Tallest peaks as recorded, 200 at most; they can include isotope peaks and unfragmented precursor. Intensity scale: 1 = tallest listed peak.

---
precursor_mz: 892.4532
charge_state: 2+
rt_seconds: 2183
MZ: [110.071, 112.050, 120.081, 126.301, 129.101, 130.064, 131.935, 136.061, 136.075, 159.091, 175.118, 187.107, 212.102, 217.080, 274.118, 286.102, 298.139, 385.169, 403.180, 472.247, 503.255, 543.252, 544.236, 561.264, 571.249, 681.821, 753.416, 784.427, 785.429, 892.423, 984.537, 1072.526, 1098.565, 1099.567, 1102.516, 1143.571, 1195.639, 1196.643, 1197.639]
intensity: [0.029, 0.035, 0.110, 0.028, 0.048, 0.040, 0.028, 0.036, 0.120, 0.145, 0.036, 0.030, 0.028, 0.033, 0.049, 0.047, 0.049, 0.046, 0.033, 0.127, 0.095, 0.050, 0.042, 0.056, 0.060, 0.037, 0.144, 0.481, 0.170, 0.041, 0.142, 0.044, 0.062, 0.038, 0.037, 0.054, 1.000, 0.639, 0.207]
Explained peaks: immonium W 159.09; y1 175.12; b2 187.11; internal-PN 212.10; internal-SE 217.08; internal-SW 274.12; b3-H2O 298.14; b4-H2O 385.17; b4 403.18; y4 503.26; b5-H2O 571.25; y7 784.43; y7 iso1 785.43; y9 984.54; y11 1195.64; y11 iso1 1196.64; y11 iso2 1197.64
Rank 1: VSESWPNSLPAINVDR
Estimated confidence: probable, 90%
Modifications: none; Monoisotopic mass: 1782.8901 Da; Intensity explained: 72%; Protein match: Peptidoglycan binding protein CsiV (VC_1887, Q9KQW1); Residues: 50-65; Observed mass: 1782.892 Da; Order taken from the database: V1-S2, E3-S4, P6-N7, S8-L9, P10-I12, N13-D15

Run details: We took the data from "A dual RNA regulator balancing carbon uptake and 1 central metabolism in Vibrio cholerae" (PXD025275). In terms of species, the sample is from Vibrio cholerae O1 biovar El Tor str. N16961. Sample conditions: material: cell lysate immunoprecipitate; genotype: wild type with SPA-tagged vcdP over-expression plasmid; treatment: anti-FLAG pull-down; medium: LB; time: mid-log phase. The protease used was trypsin. The mass spectrometer used was Q Exactive Plus, with HCD as the fragmentation method.